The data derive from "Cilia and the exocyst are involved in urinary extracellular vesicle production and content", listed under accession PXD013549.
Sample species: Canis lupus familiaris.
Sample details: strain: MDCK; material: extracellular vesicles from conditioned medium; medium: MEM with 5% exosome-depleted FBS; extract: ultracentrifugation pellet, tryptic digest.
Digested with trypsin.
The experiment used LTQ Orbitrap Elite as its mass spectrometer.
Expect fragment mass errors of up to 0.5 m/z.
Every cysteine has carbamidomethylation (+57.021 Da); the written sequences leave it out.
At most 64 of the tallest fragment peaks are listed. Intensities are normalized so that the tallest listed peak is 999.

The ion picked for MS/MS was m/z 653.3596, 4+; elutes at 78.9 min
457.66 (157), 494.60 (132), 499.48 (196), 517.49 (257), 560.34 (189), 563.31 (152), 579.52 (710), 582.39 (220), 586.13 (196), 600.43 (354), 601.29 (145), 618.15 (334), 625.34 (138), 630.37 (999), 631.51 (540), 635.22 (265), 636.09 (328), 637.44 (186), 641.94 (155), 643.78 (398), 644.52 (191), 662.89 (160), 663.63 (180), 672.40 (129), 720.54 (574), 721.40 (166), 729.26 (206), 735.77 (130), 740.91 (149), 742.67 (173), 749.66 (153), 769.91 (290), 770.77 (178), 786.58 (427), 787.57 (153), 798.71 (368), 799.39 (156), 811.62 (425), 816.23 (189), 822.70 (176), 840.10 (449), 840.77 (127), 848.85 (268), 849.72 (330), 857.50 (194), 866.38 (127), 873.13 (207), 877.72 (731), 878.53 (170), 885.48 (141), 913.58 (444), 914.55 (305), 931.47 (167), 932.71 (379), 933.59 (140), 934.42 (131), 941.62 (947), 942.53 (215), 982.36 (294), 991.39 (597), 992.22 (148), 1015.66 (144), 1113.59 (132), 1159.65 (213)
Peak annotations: 517.49 [y4+], 630.37 [y5+ +L], 786.58 [y7+ +GV], 857.50 [y8+ +A], 1015.66 [y10+ +TG], 563.31 [y16+++], 811.62 [b7+], 662.89 [b11++], 720.54 [b12++ +D], 769.91 [b13++ +V], 798.71 [b14++ +G], 877.72 [b16++ +TG], 941.62 [b18++ +AG], 991.39 [b19++ +V], 932.71 [b18-H2O++], 643.78 [y13++ or y18+++], 631.51 [y5+ isotope], 787.57 [y7+ isotope]
Proposed peptide: IVSRPEELREDDVGTGAGVLEIKK
Confidence in the match: almost certain
Formula: C112H192N32O39; Calculated mass: 2609.4024 Da; Backbone bonds with an ion: 11 of 23; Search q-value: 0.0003; Protein match: T-complex protein 1 subunit gamma (CCT3, A0A8C0T730); Residues: 331-354; Taxon: Canis lupus; Observed mass: 2609.409 Da